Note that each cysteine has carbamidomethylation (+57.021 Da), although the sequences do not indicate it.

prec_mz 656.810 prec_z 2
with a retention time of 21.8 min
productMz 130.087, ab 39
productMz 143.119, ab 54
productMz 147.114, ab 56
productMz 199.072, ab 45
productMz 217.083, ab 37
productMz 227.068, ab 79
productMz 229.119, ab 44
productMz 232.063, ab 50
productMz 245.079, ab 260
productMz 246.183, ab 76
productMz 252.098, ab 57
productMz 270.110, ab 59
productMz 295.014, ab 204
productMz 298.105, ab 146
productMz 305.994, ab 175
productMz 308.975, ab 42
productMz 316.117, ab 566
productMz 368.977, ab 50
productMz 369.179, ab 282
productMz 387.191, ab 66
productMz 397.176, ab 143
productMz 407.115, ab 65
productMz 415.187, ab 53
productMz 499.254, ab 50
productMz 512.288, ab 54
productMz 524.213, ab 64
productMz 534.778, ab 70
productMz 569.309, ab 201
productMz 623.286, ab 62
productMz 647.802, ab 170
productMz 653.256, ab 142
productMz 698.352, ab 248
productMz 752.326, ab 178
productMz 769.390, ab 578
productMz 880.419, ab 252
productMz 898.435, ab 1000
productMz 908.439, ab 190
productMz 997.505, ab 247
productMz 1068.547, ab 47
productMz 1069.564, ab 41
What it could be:
1. EDAVEAEGHEVK (firm, 99%)
Modifications: none
Molecular formula: C54H85N15O23
Calculated monoisotopic mass: 1311.5943 Da
Explained intensity: 72%
Cleavages seen: 9 of 11
Precursor neutral mass: 1311.605 Da
Order taken from the database: E1-D2, H9-E10
Peak identities:
147.11 y1
246.18 y2
512.29 y4
569.31 y5
698.35 y6
769.39 y7
898.44 y8
997.51 y9
499.25 y9++
1068.55 y10
534.78 y10++
245.08 b2
316.12 b3
415.19 b4
130.09 y1-NH3
880.42 y8-H2O
227.07 b2-H2O
298.11 b3-H2O
397.18 b4-H2O
217.08 a2
387.19 a4
647.80 precursor-H2O++
229.12 int VE

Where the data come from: The sample was prepared from Homo sapiens. Fragmentation: HCD.